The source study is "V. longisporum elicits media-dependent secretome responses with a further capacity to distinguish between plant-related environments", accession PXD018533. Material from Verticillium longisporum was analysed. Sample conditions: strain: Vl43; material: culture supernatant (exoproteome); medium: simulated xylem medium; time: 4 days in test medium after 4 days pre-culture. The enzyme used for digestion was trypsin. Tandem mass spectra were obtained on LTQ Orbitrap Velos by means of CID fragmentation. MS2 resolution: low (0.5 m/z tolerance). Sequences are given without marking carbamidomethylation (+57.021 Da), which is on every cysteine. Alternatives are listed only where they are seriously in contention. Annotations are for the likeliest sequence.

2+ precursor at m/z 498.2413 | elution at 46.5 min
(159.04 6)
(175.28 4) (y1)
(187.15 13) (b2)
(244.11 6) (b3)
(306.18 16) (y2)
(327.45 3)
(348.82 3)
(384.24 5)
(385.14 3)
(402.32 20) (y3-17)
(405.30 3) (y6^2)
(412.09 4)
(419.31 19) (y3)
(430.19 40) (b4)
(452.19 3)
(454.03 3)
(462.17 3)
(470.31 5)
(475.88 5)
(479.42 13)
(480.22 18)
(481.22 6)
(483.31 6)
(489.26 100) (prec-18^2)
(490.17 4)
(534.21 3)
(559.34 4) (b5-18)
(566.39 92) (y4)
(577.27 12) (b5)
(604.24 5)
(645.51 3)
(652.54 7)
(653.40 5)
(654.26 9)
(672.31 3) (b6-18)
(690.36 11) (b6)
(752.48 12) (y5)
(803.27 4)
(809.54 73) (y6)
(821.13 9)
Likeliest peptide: GEGWFIMR [confident]
Modifications: none
Share of listed intensity explained: 76%
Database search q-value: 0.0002